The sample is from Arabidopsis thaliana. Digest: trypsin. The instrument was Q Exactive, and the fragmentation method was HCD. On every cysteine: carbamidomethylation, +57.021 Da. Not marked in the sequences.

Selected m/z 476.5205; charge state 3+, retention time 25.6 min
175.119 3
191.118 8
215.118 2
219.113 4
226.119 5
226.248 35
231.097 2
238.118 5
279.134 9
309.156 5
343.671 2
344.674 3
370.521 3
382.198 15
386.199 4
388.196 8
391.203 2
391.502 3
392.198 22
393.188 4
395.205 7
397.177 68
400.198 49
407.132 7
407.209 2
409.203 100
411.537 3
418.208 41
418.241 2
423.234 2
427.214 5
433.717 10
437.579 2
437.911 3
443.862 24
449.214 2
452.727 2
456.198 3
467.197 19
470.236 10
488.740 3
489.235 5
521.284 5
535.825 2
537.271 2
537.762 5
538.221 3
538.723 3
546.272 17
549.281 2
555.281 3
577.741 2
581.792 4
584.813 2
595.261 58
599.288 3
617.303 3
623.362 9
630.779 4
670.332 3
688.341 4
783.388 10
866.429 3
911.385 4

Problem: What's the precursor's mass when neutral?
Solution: The m/z less the proton mass (1.00728), all multiplied by 3, is 1426.540 Da.

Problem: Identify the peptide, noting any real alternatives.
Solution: S[+79.9663]APQT[+79.9663]PHRNPY
Reliability: 99%
Other possibilities: nothing close

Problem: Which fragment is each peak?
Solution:
279.134  y2 +PY
549.281  y4 +RN
343.671  y5++ +H
783.388  y6 +P
392.198  y6++
595.261  y9++ +PQT[+79.9663]
397.177  y9+++
630.779  y10++ +A
866.429  y7-H3PO4
433.717  y7-H3PO4++
538.221  y8-NH3++
546.272  y9-H3PO4++
581.792  y10-H3PO4++
238.118  b3-H3PO4
443.862  precursor-H3PO4+++
407.132  int. PQT[+79.9663]
538.723  y8-NH3++ isotope